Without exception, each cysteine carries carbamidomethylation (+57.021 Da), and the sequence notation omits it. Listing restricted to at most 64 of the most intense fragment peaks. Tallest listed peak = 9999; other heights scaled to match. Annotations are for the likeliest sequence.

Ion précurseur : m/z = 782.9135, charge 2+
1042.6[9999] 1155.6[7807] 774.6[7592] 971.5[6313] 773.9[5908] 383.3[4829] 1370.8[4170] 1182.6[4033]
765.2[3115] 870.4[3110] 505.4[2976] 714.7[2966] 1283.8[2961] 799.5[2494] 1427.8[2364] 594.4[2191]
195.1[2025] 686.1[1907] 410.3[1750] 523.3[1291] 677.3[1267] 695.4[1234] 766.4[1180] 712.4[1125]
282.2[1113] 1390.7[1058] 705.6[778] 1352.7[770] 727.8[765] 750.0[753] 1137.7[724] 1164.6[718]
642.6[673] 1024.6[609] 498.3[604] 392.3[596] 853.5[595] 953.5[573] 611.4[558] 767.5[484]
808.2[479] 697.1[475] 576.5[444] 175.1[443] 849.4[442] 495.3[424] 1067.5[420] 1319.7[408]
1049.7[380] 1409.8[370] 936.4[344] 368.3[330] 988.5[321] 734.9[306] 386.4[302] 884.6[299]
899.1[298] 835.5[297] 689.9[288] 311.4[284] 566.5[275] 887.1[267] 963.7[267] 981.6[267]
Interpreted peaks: {"y1": 175.1, "y3": 383.3, "y4": 498.3, "y5": 611.4, "y6": 712.4, "y7": 799.5, "y8": 870.4, "y9": 971.5, "y10": 1042.6, "y11": 1155.6, "y12": 1283.8, "y12++": 642.6, "y13": 1370.8, "y13++": 686.1, "y14": 1427.8, "y14++": 714.7, "b2": 195.1, "b3": 282.2, "b4": 410.3, "b5": 523.3, "b6": 594.4, "b7": 695.4, "b11": 1067.5, "b12": 1182.6, "b13": 1319.7, "b14": 1390.7, "y9-H2O": 953.5, "y10-H2O": 1024.6, "y11-H2O": 1137.7, "y13-H2O": 1352.7, "y14-H2O": 1409.8, "b4-H2O": 392.3, "b5-H2O": 505.4, "b6-H2O": 576.5, "b9-H2O": 835.5, "b11-H2O": 1049.7, "b12-H2O": 1164.6, "a5": 495.3, "a6": 566.5, "p-H2O++": 773.9}
Assignment: HGSKLATASTIDHAR (0.99)
Modifications: none
Elemental formula: C65H109N23O22
Monoisotopic mass: 1563.8118 Da
Share of listed intensity explained: 79%
Bond coverage: 14 of 14
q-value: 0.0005
Protein's organism: Pogona vitticeps
Precursor neutral mass: 1563.812 Da

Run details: The sample comes from Pogona vitticeps. Digest: trypsin. The experiment used Orbitrap Fusion Lumos as its mass spectrometer. Fragments were measured at unit resolution, so match them within 0.5 m/z.